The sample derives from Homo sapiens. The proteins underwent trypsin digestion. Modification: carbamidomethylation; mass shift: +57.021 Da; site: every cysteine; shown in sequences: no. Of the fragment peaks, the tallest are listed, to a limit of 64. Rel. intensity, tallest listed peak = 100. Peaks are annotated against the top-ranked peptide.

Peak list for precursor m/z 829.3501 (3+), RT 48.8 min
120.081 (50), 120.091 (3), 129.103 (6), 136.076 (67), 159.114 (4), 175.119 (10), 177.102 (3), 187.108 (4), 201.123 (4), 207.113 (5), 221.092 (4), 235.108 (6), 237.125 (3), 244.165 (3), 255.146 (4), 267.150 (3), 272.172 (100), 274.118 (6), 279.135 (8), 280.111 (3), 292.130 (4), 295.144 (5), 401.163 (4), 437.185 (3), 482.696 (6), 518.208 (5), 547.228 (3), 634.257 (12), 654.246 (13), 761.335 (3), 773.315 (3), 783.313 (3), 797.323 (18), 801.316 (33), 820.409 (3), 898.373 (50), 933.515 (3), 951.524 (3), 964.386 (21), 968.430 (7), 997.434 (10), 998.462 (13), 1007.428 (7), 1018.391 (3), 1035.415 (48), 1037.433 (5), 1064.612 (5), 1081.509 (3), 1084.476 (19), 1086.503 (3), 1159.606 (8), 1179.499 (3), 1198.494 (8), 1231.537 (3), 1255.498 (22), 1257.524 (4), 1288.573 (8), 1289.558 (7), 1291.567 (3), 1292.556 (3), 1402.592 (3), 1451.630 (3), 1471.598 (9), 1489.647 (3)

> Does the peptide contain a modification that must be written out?
Modifications to report: none.

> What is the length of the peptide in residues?
It contains 21 residues.

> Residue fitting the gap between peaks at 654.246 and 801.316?
The gap comes to 147.070. The residue that fits is phenylalanine (F), residue mass 147.068.

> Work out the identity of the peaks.
| m/z | ion |
|---|---|
| 175.119 | y1 +R |
| 272.172 | y2 +P |
| 547.228 | y4 +CD |
| 274.118 | y4(2+) |
| 634.257 | y5 +S |
| 797.323 | y6 +Y |
| 898.373 | y7 +T |
| 997.434 | y8 +V |
| 1084.476 | y9 +S |
| 1231.537 | y10 +F |
| 1288.573 | y11 +G |
| 1451.630 | y12 +Y |
| 654.246 | b6 |
| 801.316 | b7 +F |
| 401.163 | b7(2+) |
| 964.386 | b8 +Y |
| 482.696 | b8(2+) |
| 1035.415 | b9 +A |
| 518.208 | b9(2+) |
| 1198.494 | b10 +Y |
| 1255.498 | b11 +G |
| 1402.592 | b12 +F |
| 255.146 | y2-17 |
| 783.313 | b7-18 |
| 1018.391 | b9-17 |
| 1471.598 | b13-18 |
| 1007.428 | a9 |
| 159.114 | int SV-28 |
| 187.108 | int SV |
| 201.123 | int VT |
| 207.113 | int YA-28 |
| 221.092 | int YG |
| 235.108 | int YA |
| 292.130 | int AYG |
| 120.081 | imm F |
| 136.076 | imm Y |

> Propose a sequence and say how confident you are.
HSGEENFYAYGFSVTYSCDPR
Certainty: secure
Also possible: none close